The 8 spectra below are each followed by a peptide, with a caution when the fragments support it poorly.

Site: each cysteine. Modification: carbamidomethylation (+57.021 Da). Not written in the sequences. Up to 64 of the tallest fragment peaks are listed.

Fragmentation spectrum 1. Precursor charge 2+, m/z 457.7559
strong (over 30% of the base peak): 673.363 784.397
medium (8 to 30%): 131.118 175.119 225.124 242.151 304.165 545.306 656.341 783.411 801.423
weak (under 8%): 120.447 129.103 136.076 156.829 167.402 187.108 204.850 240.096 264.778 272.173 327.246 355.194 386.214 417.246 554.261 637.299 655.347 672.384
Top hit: LQQQLER, 0.98
Fragment ions: 175.119 [y1]; 225.124 [b2-NH3]; 242.151 [b2]; 304.165 [y2]; 417.246 [y3]; 545.306 [y4]; 655.347 [y5-H2O]; 656.341 [y5-NH3]; 673.363 [y5]; 783.411 [y6-H2O]; 784.397 [y6-NH3]; 801.423 [y6]

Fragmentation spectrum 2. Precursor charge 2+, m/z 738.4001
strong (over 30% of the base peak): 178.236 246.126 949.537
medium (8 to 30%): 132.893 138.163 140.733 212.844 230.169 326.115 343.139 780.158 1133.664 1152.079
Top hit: NPMAILFDNIISK, 0.60; alternatively none of these, 0.40
Fragment ions: 326.115 [b3-NH3]; 343.139 [b3]; 949.537 [y8]; 1133.664 [y10]

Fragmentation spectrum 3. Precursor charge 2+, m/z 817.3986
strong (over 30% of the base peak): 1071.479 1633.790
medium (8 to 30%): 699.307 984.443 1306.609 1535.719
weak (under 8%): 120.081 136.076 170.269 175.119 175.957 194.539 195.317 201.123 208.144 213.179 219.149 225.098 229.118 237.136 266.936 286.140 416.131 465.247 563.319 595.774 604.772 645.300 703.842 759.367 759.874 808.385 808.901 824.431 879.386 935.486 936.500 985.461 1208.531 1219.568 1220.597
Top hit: no peptide assigned

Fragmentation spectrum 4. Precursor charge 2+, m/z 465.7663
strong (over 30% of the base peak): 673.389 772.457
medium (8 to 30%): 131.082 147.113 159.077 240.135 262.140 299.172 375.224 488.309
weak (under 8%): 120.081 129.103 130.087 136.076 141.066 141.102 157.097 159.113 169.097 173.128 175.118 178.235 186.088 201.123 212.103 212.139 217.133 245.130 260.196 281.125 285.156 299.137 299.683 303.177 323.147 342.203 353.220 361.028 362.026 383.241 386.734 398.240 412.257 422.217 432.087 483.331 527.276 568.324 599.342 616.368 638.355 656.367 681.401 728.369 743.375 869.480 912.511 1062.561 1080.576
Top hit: GTVGQLLDK, 0.99
Fragment ions: 129.103 [y1-H2O]; 130.087 [y1-NH3]; 131.082 [a2]; 141.066 [b2-H2O]; 147.113 [y1]; 157.097 [internal VG]; 159.077 [b2]; 173.128 [internal TV-CO]; 186.088 [internal GQ]; 201.123 [internal TV]; 240.135 [b3-H2O]; 262.140 [y2]; 285.156 [internal VGQ]; 299.172 [internal GQL]; 299.683 [y5-H2O^2+]; 342.203 [internal LLD]; 375.224 [y3]; 386.734 [y7^2+]; 398.240 [internal VGQL]; 412.257 [internal GQLL]; 488.309 [y4]; 599.342 [y5-NH3]; 616.368 [y5]; 656.367 [y6-NH3]; 673.389 [y6]; 772.457 [y7]

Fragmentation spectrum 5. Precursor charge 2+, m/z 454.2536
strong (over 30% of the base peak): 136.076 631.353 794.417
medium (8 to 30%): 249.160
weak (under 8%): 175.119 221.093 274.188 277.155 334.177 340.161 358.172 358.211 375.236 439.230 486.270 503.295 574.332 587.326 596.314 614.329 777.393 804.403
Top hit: LYGAQTVR, 0.99
Fragment ions: 136.076 [imm Y]; 175.119 [y1]; 221.093 [internal YG]; 249.160 [a2]; 274.188 [y2]; 277.155 [b2]; 334.177 [b3]; 358.172 [internal GAQT]; 358.211 [y3-NH3]; 375.236 [y3]; 486.270 [y4-NH3]; 503.295 [y4]; 574.332 [y5]; 614.329 [y6-NH3]; 631.353 [y6]; 777.393 [y7-NH3]; 794.417 [y7]

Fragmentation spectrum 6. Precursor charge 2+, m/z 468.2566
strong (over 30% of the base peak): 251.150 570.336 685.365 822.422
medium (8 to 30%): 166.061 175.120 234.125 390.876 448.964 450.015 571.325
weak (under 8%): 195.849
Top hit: LHDNPALR, 0.90
Fragment ions: 175.120 [y1]; 251.150 [b2]; 570.336 [y5]; 685.365 [y6]; 822.422 [y7]

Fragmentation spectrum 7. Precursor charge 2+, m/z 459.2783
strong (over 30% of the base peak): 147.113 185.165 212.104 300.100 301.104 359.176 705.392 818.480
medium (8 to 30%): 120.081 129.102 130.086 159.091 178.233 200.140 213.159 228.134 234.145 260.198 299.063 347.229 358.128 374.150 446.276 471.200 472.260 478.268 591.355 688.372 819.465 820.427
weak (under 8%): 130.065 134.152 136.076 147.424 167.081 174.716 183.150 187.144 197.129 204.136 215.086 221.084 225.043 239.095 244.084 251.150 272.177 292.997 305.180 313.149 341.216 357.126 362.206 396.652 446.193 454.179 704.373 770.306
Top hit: VLNLMLSK, 0.99
Fragment ions: 129.102 [y1-H2O]; 130.086 [y1-NH3]; 147.113 [y1]; 185.165 [a2]; 213.159 [b2]; 234.145 [y2]; 341.216 [internal LNL]; 347.229 [y3]; 359.176 [internal NLM]; 472.260 [internal LNLM]; 478.268 [y4]; 591.355 [y5]; 688.372 [y6-NH3]; 705.392 [y6]; 818.480 [y7]

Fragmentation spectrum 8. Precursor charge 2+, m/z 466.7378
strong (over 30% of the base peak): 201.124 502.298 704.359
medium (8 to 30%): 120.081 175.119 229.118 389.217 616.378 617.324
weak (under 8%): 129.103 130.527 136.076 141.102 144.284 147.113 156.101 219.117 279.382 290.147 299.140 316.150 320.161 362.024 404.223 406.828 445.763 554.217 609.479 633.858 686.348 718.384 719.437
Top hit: DLSDLVDR, 0.95
Fragment ions: 175.119 [y1]; 201.124 [a2]; 229.118 [b2]; 290.147 [y2]; 316.150 [b3]; 389.217 [y3]; 502.298 [y4]; 617.324 [y5]; 686.348 [y6-H2O]; 704.359 [y6]

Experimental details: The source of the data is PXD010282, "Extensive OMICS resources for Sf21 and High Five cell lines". The study's record names Spodoptera frugiperda and Trichoplusia ni. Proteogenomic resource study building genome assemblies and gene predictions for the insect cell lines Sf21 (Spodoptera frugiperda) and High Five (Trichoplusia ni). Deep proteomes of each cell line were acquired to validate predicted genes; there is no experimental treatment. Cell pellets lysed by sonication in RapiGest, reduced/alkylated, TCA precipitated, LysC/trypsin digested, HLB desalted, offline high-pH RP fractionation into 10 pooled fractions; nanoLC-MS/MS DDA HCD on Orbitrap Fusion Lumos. Digestion protease: trypsin. Fragments with a clear isotope pattern were recalculated as singly charged ions.